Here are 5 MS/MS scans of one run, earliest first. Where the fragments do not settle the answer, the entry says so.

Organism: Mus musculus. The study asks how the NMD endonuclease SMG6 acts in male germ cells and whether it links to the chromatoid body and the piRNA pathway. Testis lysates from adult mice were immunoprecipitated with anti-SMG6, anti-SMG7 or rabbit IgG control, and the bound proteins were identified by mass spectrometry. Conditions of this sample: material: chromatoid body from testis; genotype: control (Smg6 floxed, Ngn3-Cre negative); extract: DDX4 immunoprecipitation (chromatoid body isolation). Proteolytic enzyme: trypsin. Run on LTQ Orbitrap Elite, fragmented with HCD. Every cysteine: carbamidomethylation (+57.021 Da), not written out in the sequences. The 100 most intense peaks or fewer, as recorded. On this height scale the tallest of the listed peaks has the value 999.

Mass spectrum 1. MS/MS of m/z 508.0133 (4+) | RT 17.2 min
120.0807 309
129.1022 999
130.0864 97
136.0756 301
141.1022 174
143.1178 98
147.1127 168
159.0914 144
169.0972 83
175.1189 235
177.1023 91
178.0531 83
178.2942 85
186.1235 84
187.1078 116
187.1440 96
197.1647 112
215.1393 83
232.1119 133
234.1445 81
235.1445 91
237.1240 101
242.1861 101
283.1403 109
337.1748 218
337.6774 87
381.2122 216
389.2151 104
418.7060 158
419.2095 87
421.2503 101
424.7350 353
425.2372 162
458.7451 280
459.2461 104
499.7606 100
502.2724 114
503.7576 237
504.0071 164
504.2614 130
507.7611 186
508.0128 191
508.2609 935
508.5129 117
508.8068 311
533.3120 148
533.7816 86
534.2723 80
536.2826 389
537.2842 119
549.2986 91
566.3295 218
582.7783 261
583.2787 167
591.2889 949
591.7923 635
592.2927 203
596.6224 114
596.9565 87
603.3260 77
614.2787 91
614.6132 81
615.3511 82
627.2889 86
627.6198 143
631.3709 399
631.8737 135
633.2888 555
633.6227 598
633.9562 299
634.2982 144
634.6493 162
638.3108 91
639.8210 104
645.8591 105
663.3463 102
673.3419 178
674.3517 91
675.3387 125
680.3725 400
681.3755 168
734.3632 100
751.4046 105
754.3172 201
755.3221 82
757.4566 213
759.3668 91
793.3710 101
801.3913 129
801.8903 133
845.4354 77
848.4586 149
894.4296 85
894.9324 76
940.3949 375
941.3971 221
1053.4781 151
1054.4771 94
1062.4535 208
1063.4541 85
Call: KLEGGQQVGM[Oxidation]HSRGTQTAK (confidence 0.80)
Fragment assignments: [(147.1127, "y1+"), (381.2122, "y7++"), (848.4586, "y8+"), (424.7350, "y8++"), (801.3913, "y15++"), (894.4296, "y17++"), (596.6224, "y17+++"), (242.1861, "b2+"), (591.2889, "b11++"), (129.1022, "y1-H2O+"), (130.0864, "y1-NH3+"), (582.7783, "b11-NH3++"), (503.7576, "precursor-NH3++++"), (508.0128, "precursor++++"), (425.2372, "y8++ M+1"), (504.0071, "precursor-NH3++++ M+1"), (504.2614, "precursor-NH3++++ M+2"), (583.2787, "b11-NH3++ M+1"), (591.7923, "b11++ M+1"), (592.2927, "b11++ M+2"), (596.9565, "y17+++ M+1"), (801.8903, "y15++ M+1"), (894.9324, "y17++ M+1")]

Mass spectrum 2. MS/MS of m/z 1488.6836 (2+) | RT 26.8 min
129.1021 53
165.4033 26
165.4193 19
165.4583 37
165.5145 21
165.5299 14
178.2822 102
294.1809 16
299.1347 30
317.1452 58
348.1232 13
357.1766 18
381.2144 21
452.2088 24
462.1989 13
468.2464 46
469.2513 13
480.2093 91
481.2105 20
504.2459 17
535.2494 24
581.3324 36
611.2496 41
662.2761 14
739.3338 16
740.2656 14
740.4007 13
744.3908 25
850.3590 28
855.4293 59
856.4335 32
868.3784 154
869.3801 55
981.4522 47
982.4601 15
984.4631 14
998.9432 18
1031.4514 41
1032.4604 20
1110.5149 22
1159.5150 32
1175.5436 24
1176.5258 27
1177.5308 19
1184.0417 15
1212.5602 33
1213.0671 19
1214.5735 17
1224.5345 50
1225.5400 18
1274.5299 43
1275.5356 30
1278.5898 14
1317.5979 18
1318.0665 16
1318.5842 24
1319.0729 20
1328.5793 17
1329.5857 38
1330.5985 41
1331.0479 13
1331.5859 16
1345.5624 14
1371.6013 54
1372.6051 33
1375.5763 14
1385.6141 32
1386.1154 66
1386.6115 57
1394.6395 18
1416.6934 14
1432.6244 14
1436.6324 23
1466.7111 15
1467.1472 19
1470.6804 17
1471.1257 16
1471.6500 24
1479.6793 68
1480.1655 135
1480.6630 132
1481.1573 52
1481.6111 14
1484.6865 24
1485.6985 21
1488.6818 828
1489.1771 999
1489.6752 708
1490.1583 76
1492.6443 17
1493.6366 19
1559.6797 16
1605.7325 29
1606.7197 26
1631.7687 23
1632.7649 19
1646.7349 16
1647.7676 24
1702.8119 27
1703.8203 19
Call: LLDRNQDETEDTELQGMNEYLSSFK selected as M+1 (confidence 0.90)
Fragment assignments: [(294.1809, "y2+"), (381.2144, "y3+"), (468.2464, "y4+"), (581.3324, "y5+"), (744.3908, "y6+"), (1175.5436, "y10+"), (1416.6934, "y12+"), (1317.5979, "y22++"), (740.4007, "b6+"), (855.4293, "b7+"), (984.4631, "b8+"), (1214.5735, "b10+"), (1329.5857, "b11+"), (1559.6797, "b13+"), (129.1021, "y1-H2O+"), (1479.6793, "precursor-NH3++"), (469.2513, "y4+ M+1"), (856.4335, "b7+ M+1"), (1330.5985, "b11+ M+1")]
Further peaks fit a co-eluting peptide: STQYMKEYQDAFLFNELKGETMDTS, charge 2, m/z 1488.67; its peaks: b3+ 317.1452, b4+ 480.2093, b5+ 611.2496, y8+ 868.3784, y9+ 981.4522, b8+ 1031.4514, b9+ 1159.5150, b12+ 1492.6443, b13+ 1605.7325, y14+ 1631.7687, y15+ 1702.8119

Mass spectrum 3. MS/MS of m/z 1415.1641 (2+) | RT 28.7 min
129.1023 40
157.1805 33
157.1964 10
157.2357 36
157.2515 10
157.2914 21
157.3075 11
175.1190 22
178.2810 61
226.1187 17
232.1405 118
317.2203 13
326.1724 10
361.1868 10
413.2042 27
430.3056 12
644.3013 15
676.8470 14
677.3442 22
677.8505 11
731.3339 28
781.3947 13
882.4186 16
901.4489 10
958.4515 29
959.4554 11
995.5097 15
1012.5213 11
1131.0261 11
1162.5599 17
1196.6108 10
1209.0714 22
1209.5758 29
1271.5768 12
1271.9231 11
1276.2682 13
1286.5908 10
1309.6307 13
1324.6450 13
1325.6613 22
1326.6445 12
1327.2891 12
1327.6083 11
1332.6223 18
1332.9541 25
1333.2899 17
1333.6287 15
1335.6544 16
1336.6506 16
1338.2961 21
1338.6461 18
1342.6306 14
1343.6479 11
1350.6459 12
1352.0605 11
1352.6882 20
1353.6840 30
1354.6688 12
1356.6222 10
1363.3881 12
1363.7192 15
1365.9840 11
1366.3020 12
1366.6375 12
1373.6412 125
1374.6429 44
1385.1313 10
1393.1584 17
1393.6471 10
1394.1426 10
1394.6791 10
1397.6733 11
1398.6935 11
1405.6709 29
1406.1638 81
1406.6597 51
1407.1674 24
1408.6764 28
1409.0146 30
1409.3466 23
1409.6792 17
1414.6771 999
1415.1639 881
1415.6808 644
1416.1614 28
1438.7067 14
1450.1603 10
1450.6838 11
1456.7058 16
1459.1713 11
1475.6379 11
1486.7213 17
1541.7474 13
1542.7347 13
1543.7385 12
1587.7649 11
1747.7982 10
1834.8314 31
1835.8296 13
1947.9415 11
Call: SPLDPDSGLLSCTLPNGFGGLSGPEGER (confidence 0.90)
Fragment assignments: [(175.1190, "y1+"), (361.1868, "y3+"), (644.3013, "y6+"), (731.3339, "y7+"), (901.4489, "y9+"), (958.4515, "y10+"), (1162.5599, "y12+"), (1373.6412, "y14+"), (1486.7213, "y15+"), (1587.7649, "y16+"), (1747.7982, "y17+"), (1834.8314, "y18+"), (1947.9415, "y19+"), (1209.0714, "y24++"), (413.2042, "b4+"), (882.4186, "b9+"), (995.5097, "b10+"), (1456.7058, "b14+"), (1356.6222, "y14-NH3+"), (1438.7067, "b14-H2O+"), (1406.1638, "precursor-H2O++"), (326.1724, "internal-PLD"), (959.4554, "y10+ M+1"), (1209.5758, "y24++ M+1"), (1374.6429, "y14+ M+1"), (1406.6597, "precursor-H2O++ M+1"), (1407.1674, "precursor-H2O++ M+2"), (1835.8296, "y18+ M+1")]

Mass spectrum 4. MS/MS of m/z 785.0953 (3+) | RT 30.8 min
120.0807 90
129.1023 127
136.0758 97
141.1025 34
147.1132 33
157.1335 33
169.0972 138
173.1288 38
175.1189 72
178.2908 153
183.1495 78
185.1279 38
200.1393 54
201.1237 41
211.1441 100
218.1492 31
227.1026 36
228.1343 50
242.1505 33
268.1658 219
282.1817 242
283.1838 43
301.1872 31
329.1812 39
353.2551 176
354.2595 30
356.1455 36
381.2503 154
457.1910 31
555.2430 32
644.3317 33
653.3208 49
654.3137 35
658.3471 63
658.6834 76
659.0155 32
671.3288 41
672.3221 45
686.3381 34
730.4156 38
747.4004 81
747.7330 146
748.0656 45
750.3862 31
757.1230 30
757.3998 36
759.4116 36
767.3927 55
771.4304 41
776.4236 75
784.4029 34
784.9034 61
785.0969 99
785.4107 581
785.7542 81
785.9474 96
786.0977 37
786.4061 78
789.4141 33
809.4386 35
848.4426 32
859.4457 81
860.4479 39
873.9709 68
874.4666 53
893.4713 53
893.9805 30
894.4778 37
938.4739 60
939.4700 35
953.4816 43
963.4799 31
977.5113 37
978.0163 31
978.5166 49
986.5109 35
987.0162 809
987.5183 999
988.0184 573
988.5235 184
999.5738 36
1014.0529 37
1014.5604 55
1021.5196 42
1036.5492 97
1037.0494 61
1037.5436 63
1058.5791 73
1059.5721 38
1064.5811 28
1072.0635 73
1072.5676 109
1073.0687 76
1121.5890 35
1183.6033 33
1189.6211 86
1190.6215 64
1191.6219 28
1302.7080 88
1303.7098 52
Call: LPAVPEETTILMAKEELEALR (confidence 0.99)
Fragment assignments: [(175.1189, "y1+"), (301.1872, "y5++"), (730.4156, "y6+"), (859.4457, "y7+"), (1058.5791, "y9+"), (1189.6211, "y10+"), (1302.7080, "y11+"), (809.4386, "y14++"), (873.9709, "y15++"), (987.0162, "y17++"), (1036.5492, "y18++"), (1072.0635, "y19++"), (747.4004, "y20+++"), (211.1441, "b2+"), (282.1817, "b3+"), (381.2503, "b4+"), (938.4739, "b9+"), (978.5166, "y17-NH3++"), (183.1495, "a2+"), (353.2551, "a4+"), (785.0969, "precursor+++"), (268.1658, "internal-PAV"), (329.1812, "internal-AKE"), (356.1455, "internal-PEE"), (457.1910, "internal-PEET"), (671.3288, "internal-PEETTI"), (283.1838, "b3+ M+1"), (354.2595, "a4+ M+1"), (747.7330, "y20+++ M+1"), (748.0656, "y20+++ M+2"), (860.4479, "y7+ M+1"), (874.4666, "y15++ M+1"), (939.4700, "b9+ M+1"), (987.5183, "y17++ M+1"), (988.0184, "y17++ M+2"), (988.5235, "y17++ M+3"), (1037.0494, "y18++ M+1"), (1037.5436, "y18++ M+2"), (1072.5676, "y19++ M+1"), (1073.0687, "y19++ M+2"), (1190.6215, "y10+ M+1"), (1191.6219, "y10+ M+2"), (1303.7098, "y11+ M+1")]

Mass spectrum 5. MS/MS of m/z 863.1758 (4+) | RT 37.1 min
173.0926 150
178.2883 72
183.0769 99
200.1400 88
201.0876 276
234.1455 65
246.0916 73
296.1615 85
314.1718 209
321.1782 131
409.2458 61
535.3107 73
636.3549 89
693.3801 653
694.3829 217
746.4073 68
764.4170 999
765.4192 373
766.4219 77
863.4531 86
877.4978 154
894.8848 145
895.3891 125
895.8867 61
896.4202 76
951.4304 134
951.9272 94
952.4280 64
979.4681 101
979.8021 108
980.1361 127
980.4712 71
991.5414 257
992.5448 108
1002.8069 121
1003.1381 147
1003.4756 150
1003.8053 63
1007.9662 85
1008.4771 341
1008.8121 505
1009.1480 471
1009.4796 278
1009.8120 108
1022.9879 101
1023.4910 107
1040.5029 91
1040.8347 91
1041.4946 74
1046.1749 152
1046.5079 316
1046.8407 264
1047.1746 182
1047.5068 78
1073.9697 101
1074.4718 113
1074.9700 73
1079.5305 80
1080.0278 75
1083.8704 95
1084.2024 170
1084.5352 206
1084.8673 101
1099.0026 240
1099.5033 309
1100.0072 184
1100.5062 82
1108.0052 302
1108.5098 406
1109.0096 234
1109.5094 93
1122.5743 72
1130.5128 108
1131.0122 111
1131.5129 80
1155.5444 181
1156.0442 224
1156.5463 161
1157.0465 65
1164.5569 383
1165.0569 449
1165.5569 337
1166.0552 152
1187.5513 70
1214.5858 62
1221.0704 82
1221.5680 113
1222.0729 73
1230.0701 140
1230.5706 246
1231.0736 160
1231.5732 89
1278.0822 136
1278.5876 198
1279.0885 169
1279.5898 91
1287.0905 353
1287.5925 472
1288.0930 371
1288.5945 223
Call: EALLSSAVDHGSDEARFWQDLMNIAGTTLSSK (confidence 0.90)
Fragment assignments: [(234.1455, "y2+"), (321.1782, "y3+"), (535.3107, "y5+"), (636.3549, "y6+"), (693.3801, "y7+"), (764.4170, "y8+"), (877.4978, "y9+"), (991.5414, "y10+"), (1122.5743, "y11+"), (979.4681, "y27+++"), (1008.4771, "y28+++"), (1046.1749, "y29+++"), (1083.8704, "y30+++"), (201.0876, "b2+"), (314.1718, "b3+"), (1108.0052, "b20++"), (1164.5569, "b21++"), (1230.0701, "b22++"), (1287.0905, "b23++"), (746.4073, "y8-H2O+"), (183.0769, "b2-H2O+"), (296.1615, "b3-H2O+"), (409.2458, "b4-H2O+"), (1099.0026, "b20-H2O++"), (1155.5444, "b21-H2O++"), (1221.0704, "b22-H2O++"), (1278.0822, "b23-H2O++"), (173.0926, "a2+"), (246.0916, "internal-MN"), (694.3829, "y7+ M+1"), (765.4192, "y8+ M+1"), (766.4219, "y8+ M+2"), (979.8021, "y27+++ M+1"), (980.1361, "y27+++ M+2"), (980.4712, "y27+++ M+3"), (992.5448, "y10+ M+1"), (1008.8121, "y28+++ M+1"), (1009.1480, "y28+++ M+2"), (1009.4796, "y28+++ M+3"), (1046.5079, "y29+++ M+1"), (1046.8407, "y29+++ M+2"), (1047.1746, "y29+++ M+3"), (1084.2024, "y30+++ M+1"), (1084.5352, "y30+++ M+2"), (1084.8673, "y30+++ M+3"), (1099.5033, "b20-H2O++ M+1"), (1100.0072, "b20-H2O++ M+2"), (1100.5062, "b20-H2O++ M+3"), (1108.5098, "b20++ M+1"), (1109.0096, "b20++ M+2"), (1109.5094, "b20++ M+3"), (1156.0442, "b21-H2O++ M+1"), (1156.5463, "b21-H2O++ M+2"), (1157.0465, "b21-H2O++ M+3"), (1165.0569, "b21++ M+1"), (1165.5569, "b21++ M+2"), (1166.0552, "b21++ M+3"), (1221.5680, "b22-H2O++ M+1"), (1222.0729, "b22-H2O++ M+2"), (1230.5706, "b22++ M+1"), (1231.0736, "b22++ M+2"), (1231.5732, "b22++ M+3"), (1278.5876, "b23-H2O++ M+1"), (1279.0885, "b23-H2O++ M+2"), (1279.5898, "b23-H2O++ M+3"), (1287.5925, "b23++ M+1"), (1288.0930, "b23++ M+2"), (1288.5945, "b23++ M+3")]